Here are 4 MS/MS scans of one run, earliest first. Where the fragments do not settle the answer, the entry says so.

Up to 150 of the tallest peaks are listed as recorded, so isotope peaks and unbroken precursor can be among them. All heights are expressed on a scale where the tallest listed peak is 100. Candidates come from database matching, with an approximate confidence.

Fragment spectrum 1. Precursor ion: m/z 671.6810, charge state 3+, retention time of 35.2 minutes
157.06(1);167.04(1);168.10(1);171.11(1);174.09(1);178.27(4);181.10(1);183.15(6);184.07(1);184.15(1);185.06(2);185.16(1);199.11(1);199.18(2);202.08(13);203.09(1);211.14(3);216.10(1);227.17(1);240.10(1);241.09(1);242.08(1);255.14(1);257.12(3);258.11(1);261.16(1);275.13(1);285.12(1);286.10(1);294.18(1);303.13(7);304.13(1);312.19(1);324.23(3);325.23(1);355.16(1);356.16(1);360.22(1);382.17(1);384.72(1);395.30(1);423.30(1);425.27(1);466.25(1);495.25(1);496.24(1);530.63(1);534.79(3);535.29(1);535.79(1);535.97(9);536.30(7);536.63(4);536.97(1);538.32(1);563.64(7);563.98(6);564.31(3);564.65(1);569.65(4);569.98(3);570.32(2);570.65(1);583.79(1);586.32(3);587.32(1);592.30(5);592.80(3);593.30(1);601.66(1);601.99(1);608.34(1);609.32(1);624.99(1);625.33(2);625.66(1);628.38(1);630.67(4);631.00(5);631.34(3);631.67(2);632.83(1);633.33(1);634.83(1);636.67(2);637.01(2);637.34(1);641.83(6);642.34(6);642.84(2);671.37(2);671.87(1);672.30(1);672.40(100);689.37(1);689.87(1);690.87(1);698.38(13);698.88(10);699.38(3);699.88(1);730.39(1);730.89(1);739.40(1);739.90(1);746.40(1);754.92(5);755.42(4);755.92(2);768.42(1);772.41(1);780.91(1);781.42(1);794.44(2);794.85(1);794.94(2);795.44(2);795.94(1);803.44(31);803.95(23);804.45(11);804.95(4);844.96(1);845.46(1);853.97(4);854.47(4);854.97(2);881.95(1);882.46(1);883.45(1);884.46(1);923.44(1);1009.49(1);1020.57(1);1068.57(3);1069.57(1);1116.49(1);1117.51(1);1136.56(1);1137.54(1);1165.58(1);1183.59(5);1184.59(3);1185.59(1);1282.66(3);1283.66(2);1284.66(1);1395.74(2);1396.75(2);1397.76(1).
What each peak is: none
Leading candidate: unknown

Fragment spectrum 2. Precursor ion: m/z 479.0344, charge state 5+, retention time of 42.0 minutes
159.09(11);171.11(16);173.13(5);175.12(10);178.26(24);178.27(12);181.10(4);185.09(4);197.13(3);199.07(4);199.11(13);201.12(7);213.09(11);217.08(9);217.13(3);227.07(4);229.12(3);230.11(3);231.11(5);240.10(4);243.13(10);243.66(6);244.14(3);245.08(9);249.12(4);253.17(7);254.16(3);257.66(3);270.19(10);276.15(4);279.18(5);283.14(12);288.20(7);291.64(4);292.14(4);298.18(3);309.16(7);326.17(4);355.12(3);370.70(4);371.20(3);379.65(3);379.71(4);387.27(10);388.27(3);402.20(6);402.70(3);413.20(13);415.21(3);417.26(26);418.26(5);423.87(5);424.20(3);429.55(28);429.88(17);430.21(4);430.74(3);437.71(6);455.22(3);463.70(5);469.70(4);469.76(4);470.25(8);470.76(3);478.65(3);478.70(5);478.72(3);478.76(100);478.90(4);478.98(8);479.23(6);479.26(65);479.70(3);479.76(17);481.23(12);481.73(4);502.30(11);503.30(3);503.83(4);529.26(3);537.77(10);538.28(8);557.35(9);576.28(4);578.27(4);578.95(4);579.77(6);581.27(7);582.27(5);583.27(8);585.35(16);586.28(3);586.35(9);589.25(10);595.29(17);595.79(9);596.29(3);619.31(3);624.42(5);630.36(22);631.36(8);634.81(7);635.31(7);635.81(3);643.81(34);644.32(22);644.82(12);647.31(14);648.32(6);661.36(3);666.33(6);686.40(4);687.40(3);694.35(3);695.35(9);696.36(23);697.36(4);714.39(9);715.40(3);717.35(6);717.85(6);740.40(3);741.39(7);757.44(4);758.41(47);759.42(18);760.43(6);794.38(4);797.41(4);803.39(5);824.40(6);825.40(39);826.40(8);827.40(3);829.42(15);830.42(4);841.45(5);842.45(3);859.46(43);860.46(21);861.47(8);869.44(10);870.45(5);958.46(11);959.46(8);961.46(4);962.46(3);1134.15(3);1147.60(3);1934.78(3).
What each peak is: 417.26 = b(3); 585.35 = b(5); 829.42 = b(7); 958.46 = b(8); 270.19 = b(2); 586.35 = b(5) isotope; 714.39 = b(6); 557.35 = a(5); 959.46 = b(8) isotope; 253.17 = b(2)-NH3; 201.12 = y(2)-NH3; 635.31 = b(11) 2+; 717.85 = y(13) 2+ isotope; 717.35 = y(13) 2+; 418.26 = b(3) isotope; 686.40 = a(6); 292.14 = y(5)-NH3 2+; 830.42 = b(7) isotope; 257.66 = b(4) 2+; 415.21 = b(7) 2+; 529.26 = b(9) 2+; 635.81 = b(11) 2+ isotope; 715.40 = b(6) isotope; 687.40 = a(6) isotope
Leading candidate: LRFPAEDEVPDLSAHNNHMAK
Conf.: fair
Also possible: none

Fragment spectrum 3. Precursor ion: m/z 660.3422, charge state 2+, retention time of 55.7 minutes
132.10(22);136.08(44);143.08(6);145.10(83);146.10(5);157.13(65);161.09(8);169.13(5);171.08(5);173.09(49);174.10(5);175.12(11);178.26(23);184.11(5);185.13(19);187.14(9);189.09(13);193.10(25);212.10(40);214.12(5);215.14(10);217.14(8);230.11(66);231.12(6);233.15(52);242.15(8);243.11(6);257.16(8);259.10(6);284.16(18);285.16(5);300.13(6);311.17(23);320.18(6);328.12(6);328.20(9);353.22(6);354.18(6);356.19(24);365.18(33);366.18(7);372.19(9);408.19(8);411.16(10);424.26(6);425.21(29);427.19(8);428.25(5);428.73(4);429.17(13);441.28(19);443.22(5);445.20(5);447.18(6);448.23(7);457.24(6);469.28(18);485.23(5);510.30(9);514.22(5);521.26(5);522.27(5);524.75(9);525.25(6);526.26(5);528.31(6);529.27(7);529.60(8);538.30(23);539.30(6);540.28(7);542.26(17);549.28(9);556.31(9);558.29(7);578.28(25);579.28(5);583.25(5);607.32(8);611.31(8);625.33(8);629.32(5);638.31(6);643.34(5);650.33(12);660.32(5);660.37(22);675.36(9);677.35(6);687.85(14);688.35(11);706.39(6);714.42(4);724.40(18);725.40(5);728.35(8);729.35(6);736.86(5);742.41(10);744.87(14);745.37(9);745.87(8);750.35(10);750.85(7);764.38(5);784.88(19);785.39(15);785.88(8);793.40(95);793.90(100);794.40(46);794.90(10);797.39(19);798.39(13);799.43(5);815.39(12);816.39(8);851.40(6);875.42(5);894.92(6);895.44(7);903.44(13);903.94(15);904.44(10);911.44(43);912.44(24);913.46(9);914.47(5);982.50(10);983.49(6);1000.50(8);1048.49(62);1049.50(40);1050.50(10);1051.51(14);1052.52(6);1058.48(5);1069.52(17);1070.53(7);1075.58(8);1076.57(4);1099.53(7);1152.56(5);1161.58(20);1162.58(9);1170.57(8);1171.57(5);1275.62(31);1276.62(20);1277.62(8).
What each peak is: 157.13 = a(2); 233.15 = y(2); 578.28 = y(7); 356.19 = b(5); 538.30 = b(7)-H2O; 132.10 = y(1); 441.28 = a(6); 185.13 = b(2); 469.28 = b(6); 724.40 = b(9)-H2O; 1069.52 = b(14)-H2O; 215.14 = y(2)-H2O; 742.41 = b(9); 982.50 = b(13)-H2O; 556.31 = b(7); 328.20 = a(5); 625.33 = b(8)-H2O; 1000.50 = b(13); 242.15 = b(3); 1170.57 = b(15)-H2O; 1070.53 = b(14)-H2O isotope; 320.18 = y(3); 528.31 = a(7); 983.49 = b(13)-H2O isotope; 539.30 = b(7)-H2O isotope; 677.35 = y(8); 259.10 = internal-GGGS; 851.40 = y(10); 1171.57 = b(15)-H2O isotope; 285.16 = internal-IGGG; 643.34 = b(8); 799.43 = b(10); 214.12 = internal-VGG; 764.38 = y(9); 579.28 = y(7) isotope; 725.40 = b(9)-H2O isotope; 714.42 = a(9)
Leading candidate: AIGGGLSSVGGGSSTI
Conf.: firm
Also possible: none

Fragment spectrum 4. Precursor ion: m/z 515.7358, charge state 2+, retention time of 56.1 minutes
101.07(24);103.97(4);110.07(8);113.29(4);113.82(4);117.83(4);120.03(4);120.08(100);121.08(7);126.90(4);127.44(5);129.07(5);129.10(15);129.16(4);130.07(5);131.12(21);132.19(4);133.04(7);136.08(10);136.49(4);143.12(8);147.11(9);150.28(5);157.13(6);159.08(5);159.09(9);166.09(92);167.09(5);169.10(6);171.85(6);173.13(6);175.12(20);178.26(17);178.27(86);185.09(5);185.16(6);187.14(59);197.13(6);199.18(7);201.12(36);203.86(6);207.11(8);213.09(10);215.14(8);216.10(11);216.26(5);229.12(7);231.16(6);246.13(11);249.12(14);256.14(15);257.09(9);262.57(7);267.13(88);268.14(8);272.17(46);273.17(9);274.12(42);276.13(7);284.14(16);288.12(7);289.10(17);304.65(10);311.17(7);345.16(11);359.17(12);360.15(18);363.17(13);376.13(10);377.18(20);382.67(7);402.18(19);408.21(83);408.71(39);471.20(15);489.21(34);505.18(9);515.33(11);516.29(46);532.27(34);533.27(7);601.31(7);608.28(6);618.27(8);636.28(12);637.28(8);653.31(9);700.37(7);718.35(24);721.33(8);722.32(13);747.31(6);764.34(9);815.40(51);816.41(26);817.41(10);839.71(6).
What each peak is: 120.08 = imm. F; 166.09 = y(1); 267.13 = y(2); 274.12 = b(2); 489.21 = b(4); 101.07 = imm. Q; 377.18 = y(3)-H2O; 402.18 = b(3); 471.20 = b(4)-H2O; 249.12 = y(2)-H2O; 363.17 = internal-QSF; 636.28 = b(5); 246.13 = a(2); 345.16 = internal-QSF-H2O; 376.13 = internal-C[Carbamidomethyl]QS; 764.34 = b(6); 618.27 = b(5)-H2O; 268.14 = y(2) isotope; 637.28 = b(5) isotope; 133.04 = imm. C(cam); 121.08 = imm. F isotope; 747.31 = b(6)-NH3; 608.28 = a(5); 167.09 = y(1) isotope
Leading candidate: LC[Carbamidomethyl]QSFQTF
Conf.: firm
Also possible: none

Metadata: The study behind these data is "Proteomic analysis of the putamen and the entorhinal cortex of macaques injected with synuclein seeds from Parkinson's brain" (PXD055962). Recorded for this sample: organism: Papio (baboon). Enzyme: trypsin. The peptide ions were fragmented by HCD; the mass spectrometer was Orbitrap Fusion Lumos.